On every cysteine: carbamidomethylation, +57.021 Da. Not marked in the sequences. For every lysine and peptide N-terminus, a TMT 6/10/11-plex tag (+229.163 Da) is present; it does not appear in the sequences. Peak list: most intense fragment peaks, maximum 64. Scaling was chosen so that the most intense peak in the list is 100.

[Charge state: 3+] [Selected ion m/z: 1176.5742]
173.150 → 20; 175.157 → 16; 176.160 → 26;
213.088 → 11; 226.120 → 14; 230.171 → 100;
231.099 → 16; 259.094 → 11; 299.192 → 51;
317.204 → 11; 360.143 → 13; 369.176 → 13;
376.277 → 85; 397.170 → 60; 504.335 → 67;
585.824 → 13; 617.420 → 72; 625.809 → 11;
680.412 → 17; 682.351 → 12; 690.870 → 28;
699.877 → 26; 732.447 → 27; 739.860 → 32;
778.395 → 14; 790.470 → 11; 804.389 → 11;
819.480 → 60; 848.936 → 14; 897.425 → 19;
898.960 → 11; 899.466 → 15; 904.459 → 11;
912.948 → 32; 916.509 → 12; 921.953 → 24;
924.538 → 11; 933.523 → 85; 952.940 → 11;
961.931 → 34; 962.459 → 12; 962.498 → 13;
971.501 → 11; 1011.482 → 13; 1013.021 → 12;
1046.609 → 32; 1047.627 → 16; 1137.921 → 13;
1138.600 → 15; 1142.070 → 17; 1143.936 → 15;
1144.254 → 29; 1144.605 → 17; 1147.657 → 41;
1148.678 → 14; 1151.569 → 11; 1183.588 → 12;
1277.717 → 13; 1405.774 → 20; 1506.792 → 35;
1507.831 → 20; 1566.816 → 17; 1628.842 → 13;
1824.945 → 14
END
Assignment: S[Phospho]PQRPFPMIDEGEEVTEETLNSDIQK (prob. 99%)
Modified residues: phosphorylation on S1; Theoretical neutral mass: 3526.6944 Da; Share of listed intensity explained: 66%; Backbone bonds with an ion: 17 of 25; Source protein: DNA repair protein SWI5 homolog (Swi5, A0A8L2QIG3); Species: Rattus norvegicus; Neutral mass: 3526.701 Da
Peak labels: 213.09: internal TE-H2O, 226.12: internal PQ, 230.17: cleaved tag, 231.10: internal TE, 259.09: internal EE, 360.14: internal TEE, 369.18: a1, 376.28: y1, 397.17: b1, 504.34: y2, 617.42: y3, 625.81: b8^2+, 680.41: b4-H3PO4, 682.35: b9^2+, 690.87: b10-H3PO4^2+, 732.45: y4, 739.86: b10^2+, 778.40: b4, 804.39: b11^2+, 819.48: y5, 897.43: b13^2+, 912.95: b14-H3PO4^2+, 916.51: y6-NH3, 924.54: b6-H3PO4, 933.52: y6, 952.94: b14-H2O^2+, 961.93: b14^2+, 1011.48: b15^2+, 1046.61: y7, 1147.66: y8, 1506.79: y11, 1566.82: b12-H3PO4

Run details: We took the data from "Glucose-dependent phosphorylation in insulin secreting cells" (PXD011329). The analysed material came from Rattus norvegicus. Experimental condition: strain: INS-1E; material: cell lysate; medium: Krebs-Ringer bicarbonate HEPES buffer; extract: TiO2 phosphopeptide-enriched; multiplexed conditions: high glucose 16.7 mM and low glucose 2.5 mM at 5, 30 and 60 min. Protease used: trypsin. Instrument for these spectra: LTQ Orbitrap Elite.